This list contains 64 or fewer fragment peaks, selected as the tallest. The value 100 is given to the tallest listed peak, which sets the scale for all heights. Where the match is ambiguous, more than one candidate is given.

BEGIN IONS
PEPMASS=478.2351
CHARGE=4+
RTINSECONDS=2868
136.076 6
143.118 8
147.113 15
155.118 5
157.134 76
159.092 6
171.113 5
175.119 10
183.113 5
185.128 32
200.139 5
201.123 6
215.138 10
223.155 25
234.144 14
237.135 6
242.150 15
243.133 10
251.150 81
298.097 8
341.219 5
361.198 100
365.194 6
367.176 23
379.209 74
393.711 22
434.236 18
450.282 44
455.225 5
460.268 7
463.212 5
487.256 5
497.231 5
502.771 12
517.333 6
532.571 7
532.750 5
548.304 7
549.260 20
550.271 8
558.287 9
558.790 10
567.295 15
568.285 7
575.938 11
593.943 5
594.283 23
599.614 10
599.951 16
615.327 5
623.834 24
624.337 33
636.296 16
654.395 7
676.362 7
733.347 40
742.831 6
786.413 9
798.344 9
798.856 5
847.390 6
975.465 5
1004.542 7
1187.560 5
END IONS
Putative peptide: IALQC[Carbamidomethyl]HPDKNPSDTSAR
Confidence: very high
Modifications: carbamidomethylation on C5 | Monoisotopic mass: 1908.9112 Da | Mass error: +0.0 ppm | Cleavages seen: 10 of 16 | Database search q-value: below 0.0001
Identified fragments:
157.134: a(2)
175.119: y(1)
185.128: b(2)
367.176: y(7)++
434.236: y(4)
455.225: internal PDKN
549.260: y(5)
568.285: b(5)-H2O
575.938: y(15)+++
594.283: y(11)++
599.614: y(16)+++
599.951: y(16)+++ iso1
636.296: y(6)
733.347: y(7)
742.831: y(13)++
798.344: y(14)-NH3++
847.390: y(8)
1187.560: y(11)

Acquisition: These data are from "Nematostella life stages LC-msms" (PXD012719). The sample comes from Nematostella vectensis. Digestion enzyme: trypsin. Mass spectrometer: Q Exactive. Fragmentation method: HCD.